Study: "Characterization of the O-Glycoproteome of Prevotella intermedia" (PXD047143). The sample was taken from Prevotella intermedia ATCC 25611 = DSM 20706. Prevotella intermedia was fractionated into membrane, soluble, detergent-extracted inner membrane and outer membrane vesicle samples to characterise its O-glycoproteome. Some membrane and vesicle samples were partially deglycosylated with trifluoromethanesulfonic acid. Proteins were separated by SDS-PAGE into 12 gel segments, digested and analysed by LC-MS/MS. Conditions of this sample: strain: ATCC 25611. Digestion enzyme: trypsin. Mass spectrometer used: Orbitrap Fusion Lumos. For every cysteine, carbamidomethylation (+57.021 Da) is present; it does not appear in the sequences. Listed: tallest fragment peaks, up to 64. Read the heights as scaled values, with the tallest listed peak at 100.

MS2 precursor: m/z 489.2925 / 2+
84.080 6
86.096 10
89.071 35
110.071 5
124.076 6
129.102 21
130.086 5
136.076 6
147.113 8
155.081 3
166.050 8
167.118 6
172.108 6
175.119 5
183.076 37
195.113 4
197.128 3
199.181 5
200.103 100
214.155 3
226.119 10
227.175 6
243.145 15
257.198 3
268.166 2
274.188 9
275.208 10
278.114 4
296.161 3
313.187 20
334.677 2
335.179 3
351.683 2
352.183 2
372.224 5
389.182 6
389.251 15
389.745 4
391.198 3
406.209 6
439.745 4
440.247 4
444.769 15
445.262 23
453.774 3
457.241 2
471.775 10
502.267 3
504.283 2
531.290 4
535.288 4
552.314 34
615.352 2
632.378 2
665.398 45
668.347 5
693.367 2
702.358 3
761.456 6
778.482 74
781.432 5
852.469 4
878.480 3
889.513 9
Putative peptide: AQLLYNKK
Assignment confidence: 0.99
Elemental formula: C45H76N12O12
Precursor error: -0.1 ppm
Explained intensity: 73%
Bonds covered: 7 of 7
Order not fixed by the main ion series: none
Fragment assignments: y1 at 147.113, y2 at 275.208, y3 at 389.251, y4 at 552.314, y5 at 665.398, y6 at 778.482, y6^2 at 389.745, y7^2 at 453.774, b2 at 200.103, b3 at 313.187, y1-H2O at 129.102, y1-NH3 at 130.086, y2-H2O at 257.198, y3-NH3 at 372.224, y4-NH3 at 535.288, y6-NH3 at 761.456, y7-NH3 at 889.513, y7-NH3^2 at 445.262, b2-NH3 at 183.076, b3-NH3 at 296.161, a2 at 172.108, LL-CO internal at 199.181, LL internal at 227.175, NK internal at 243.145, YN internal at 278.114, LYN internal at 391.198, YNK internal at 406.209, LLYN internal at 504.283, immonium K-NH3 at 84.080, immonium L/I at 86.096, immonium Y at 136.076